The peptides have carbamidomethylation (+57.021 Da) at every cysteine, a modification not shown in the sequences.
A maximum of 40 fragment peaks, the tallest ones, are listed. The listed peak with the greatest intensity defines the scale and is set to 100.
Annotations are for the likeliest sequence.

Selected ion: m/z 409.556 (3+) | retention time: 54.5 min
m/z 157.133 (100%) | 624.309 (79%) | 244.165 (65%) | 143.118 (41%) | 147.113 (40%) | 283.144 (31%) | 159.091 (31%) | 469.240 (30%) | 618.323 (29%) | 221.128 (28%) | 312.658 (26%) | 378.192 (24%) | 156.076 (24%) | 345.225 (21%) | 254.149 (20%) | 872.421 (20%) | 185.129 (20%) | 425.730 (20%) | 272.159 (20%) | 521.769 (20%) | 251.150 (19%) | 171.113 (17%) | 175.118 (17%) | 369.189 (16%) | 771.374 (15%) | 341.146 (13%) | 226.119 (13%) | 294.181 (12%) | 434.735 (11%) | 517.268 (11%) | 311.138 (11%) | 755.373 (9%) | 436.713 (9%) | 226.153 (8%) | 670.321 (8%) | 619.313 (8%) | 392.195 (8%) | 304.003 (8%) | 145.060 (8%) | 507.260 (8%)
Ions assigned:
y1 +H	156.076
y5	624.309
y5 2+	312.658
y6 +F	771.374
y7 +T	872.421
y7 2+	436.713
y9 2+ +GI	521.769
b2 +AI	185.129
a2	157.133
int GIT-H2O	254.149
int GIT	272.159
int PQD	341.146
int PQDK	469.240
Best candidate: AIGITFPQDKH (confidence 99%)
Mods: none
Molecular formula: C56H87N15O16
Calculated mass: 1225.6455 Da
Intensity explained: 43%
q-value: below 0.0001
From protein: Trans-1,2-dihydrobenzene-1,2-diol dehydrogenase (DHDH, Q148L6)
Position in protein: 325-335
Species: Bos taurus
Neutral mass: 1225.646 Da

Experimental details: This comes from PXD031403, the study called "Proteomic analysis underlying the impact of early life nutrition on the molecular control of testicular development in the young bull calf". Taxon: Bos taurus. Conditions of this sample: material: testes parenchyma. The enzyme used for digestion was trypsin. Spectra were recorded on Q Exactive using HCD fragmentation.